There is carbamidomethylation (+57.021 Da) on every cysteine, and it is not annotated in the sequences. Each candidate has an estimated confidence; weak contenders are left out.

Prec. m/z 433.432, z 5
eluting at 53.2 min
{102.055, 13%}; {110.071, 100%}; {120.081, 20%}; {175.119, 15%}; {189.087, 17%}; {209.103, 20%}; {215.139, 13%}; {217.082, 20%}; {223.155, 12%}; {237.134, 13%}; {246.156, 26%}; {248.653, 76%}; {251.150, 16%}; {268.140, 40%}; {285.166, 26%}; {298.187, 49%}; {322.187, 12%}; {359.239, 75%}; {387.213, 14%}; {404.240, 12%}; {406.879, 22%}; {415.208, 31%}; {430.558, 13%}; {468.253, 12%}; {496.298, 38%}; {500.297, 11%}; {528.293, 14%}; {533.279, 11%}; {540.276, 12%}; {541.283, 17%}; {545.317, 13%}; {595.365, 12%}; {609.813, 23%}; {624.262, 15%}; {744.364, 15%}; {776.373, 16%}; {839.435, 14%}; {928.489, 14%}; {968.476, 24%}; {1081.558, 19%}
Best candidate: QRFLSELAHLEEDVHLAR
Est. probability: 99%
Formula: C95H151N29O29 | Theoretical neutral mass: 2162.1232 Da | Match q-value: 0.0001 | Species: Homo sapiens | Order taken from the database: Q1-R2, F3-L4, S5-E6, E12-D13
What each peak is:
y1	175.119
y2	246.156
y3	359.239
y4	496.298
y4²⁺	248.653
y5	595.365
y5²⁺	298.187
y7	839.435
y8	968.476
y9	1081.558
y9²⁺	541.283
y10²⁺	609.813
y10³⁺	406.879
y11³⁺	430.558
y12³⁺	468.253
y14³⁺	540.276
b2	285.166
b4	545.317
b2-NH3	268.140
b3-NH3	415.208
b4-NH3	528.293
b6-NH3	744.364
b8-NH3	928.489
b9-NH3²⁺	533.279
b13-NH3²⁺	776.373
a3	404.240
internal SE-CO	189.087
internal AH	209.103
internal SE	217.082
internal HL-CO	223.155
internal VH	237.134
internal HL	251.150
internal LAH	322.187
Imm-E	102.055
Imm-H	110.071
Imm-F	120.081

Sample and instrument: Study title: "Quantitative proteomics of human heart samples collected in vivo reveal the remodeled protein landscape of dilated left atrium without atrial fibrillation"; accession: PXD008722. Organism of origin: Homo sapiens. The sample: material: right atrium biopsy; clinical group: mitral valve regurgitation; fraction: 3. Proteolysis was carried out with trypsin. The spectra come from Q Exactive, and fragmentation was by HCD.